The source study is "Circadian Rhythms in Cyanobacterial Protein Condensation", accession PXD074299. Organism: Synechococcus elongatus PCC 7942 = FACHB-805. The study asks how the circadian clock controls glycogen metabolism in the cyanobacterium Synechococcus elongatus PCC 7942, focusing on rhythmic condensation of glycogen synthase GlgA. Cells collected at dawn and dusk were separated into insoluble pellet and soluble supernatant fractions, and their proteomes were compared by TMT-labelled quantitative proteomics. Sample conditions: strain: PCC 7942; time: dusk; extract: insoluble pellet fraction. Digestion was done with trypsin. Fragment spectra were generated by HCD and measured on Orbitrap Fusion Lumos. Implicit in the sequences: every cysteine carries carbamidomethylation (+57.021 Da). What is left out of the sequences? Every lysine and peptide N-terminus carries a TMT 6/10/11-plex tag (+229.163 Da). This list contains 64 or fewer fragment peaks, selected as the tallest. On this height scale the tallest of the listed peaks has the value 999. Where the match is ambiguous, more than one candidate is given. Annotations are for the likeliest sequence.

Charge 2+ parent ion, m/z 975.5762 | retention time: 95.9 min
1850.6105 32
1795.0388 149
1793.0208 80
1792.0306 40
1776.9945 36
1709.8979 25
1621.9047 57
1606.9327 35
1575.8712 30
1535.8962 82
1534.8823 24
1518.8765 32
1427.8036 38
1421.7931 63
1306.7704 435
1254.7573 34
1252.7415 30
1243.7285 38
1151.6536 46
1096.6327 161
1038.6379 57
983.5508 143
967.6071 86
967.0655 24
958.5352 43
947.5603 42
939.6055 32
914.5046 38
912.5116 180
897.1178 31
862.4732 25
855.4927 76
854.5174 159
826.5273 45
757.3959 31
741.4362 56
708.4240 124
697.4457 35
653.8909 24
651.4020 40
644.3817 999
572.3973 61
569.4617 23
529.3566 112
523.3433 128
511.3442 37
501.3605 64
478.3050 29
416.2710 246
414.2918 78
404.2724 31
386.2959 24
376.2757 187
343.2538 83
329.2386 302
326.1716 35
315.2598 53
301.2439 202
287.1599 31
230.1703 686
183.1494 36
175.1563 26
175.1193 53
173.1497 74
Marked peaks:
230.17 intact tag
301.24 a(1)
326.17 int. LDP
329.24 b(1)
376.28 y(1)
416.27 b(2)
501.36 a(3)
511.34 b(3)-H2O
523.34 y(2)
529.36 b(3)
644.38 b(4)
651.40 y(3)
653.89 y(10)²⁺
708.42 y(4)
741.44 b(5)
826.53 a(6)
854.52 b(6)
855.49 y(5)
912.51 y(6)
939.61 a(7)
967.07 parent-NH3²⁺
967.61 b(7)
983.55 y(7)
1038.64 b(8)
1096.63 y(8)
1306.77 y(10)
1421.79 y(11)
1427.80 b(12)
1534.88 y(12)
1621.90 y(13)
Possible identities:
1) VSLDPILAGFGQFK (99%)
Mods: only the fixed ones
Chemical formula: C87[13C]8H150N18[15N]2O23
Calculated mass: 1949.1392 Da
Mass error: -0.7 ppm
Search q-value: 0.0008
Organism: Synechococcus elongatus
Specificity: one end was not made by the enzyme
Order not shown by the fragments: none